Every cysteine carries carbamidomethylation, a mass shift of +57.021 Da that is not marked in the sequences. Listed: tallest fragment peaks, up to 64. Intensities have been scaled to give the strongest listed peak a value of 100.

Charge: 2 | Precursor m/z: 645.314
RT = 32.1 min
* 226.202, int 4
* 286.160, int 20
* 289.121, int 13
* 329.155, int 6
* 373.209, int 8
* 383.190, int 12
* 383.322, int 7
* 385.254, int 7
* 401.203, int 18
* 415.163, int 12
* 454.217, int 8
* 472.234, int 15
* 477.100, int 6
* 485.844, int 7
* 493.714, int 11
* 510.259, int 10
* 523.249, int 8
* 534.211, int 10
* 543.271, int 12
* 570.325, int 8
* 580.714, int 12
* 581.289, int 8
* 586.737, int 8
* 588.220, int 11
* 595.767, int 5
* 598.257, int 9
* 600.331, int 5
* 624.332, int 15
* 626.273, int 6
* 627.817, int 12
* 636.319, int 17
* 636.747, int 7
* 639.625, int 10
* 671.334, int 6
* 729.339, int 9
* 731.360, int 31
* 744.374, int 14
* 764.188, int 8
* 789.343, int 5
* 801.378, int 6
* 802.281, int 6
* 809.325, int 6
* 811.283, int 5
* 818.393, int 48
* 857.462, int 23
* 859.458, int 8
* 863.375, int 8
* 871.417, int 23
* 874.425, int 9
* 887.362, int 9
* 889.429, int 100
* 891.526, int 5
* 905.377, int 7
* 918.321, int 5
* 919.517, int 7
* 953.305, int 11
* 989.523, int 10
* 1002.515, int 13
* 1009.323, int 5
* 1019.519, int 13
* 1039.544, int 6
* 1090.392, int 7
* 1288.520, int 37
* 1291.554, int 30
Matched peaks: y3 +PIR 385.254, y5 +WC 731.360, y6 +S 818.393, y7 +A 889.429, y8 +L 1002.515, b4 401.203, b5 +A 472.234, b8 +SWC 905.377, y7-H2O 871.417, b4-H2O 383.190, b8-H2O 887.362, a4 373.209
Assignment: DATLASWCPIR
Est. probability: 99%
Modified residues: only the fixed ones; Molecular formula: C56H88N16O17S; Calculated monoisotopic mass: 1288.6234 Da; Backbone bonds with an ion: 5 of 10; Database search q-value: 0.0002; Organism: Periconia digitata; Precursor neutral mass: 1288.613 Da; Order not fixed by the main ion series: D1-T3, W7-C8, P9-R11

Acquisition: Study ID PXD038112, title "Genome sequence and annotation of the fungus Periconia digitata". Material from Periconia digitata was analysed. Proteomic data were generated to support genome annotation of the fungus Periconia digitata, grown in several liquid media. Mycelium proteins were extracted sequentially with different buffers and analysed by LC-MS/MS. Sample details: strain: Y3 (CNCM I-4278); material: mycelium. The proteins had been digested by trypsin. The instrument used was timsTOF Pro.